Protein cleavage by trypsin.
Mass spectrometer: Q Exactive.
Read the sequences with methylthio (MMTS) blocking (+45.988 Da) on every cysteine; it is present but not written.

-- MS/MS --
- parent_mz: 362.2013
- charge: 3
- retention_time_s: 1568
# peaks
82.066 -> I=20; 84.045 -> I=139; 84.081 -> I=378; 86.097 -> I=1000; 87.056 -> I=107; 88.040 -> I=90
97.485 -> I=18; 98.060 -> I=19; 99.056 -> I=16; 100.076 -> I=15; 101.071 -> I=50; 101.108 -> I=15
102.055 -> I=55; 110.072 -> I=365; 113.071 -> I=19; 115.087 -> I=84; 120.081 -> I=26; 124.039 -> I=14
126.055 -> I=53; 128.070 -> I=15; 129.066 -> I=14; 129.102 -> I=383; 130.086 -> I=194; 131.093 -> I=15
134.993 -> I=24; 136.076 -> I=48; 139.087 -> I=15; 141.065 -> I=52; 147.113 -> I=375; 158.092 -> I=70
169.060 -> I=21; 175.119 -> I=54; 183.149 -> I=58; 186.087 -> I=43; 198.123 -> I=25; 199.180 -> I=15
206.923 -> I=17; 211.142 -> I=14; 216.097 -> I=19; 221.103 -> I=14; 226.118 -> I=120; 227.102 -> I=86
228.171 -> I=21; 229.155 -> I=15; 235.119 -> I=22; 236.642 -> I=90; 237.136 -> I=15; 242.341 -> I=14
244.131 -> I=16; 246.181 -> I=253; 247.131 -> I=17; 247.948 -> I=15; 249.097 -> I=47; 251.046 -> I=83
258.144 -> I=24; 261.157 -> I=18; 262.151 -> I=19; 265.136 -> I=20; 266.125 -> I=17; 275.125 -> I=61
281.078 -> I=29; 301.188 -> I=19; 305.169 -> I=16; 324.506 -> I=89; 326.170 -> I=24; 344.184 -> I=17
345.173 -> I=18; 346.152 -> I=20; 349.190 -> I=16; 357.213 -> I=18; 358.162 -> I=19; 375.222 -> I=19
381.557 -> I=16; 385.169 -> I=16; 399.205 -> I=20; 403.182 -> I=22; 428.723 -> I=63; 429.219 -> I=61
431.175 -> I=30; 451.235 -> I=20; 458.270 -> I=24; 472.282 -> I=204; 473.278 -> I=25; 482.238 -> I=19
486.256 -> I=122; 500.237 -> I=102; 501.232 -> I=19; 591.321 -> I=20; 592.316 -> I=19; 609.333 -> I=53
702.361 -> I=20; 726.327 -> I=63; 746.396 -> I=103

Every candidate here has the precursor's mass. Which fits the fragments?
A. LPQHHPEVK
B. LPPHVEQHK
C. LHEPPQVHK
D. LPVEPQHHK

The answer is A, LPQHHPEVK. The matched b and y ions number 10 for A, 3 for B, 3 for C and 3 for D.

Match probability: 0.99
Marked peaks: {"L/I immonium": 86.10, "y1-H2O": 129.10, "K-NH3 immonium": 84.08, "y1": 147.11, "H immonium": 110.07, "y2": 246.18, "y4": 472.28, "y1-NH3": 130.09, "E-H2O immonium": 84.05, "y8++": 486.26, "PQ internal": 226.12, "y6": 746.40, "PQHH internal": 500.24, "y4++": 236.64, "y8+++": 324.51, "PE internal": 227.10, "y7-H2O++": 428.72, "PQHHPE internal": 726.33, "HH internal": 275.13, "y7-NH3++": 429.22, "a2": 183.15, "E immonium": 102.06, "y5": 609.33, "Q immonium": 101.07, "PQ-CO internal": 198.12, "PEV internal": 326.17, "QHH internal": 403.18, "HP internal": 235.12, "y2-H2O": 228.17, "y5-H2O": 591.32, "y3": 375.22, "y5-NH3": 592.32, "y3-H2O": 357.21, "QH internal": 266.13, "HH-CO internal": 247.13, "y5++": 305.17, "K immonium": 101.11, "y2-NH3": 229.16, "b2": 211.14}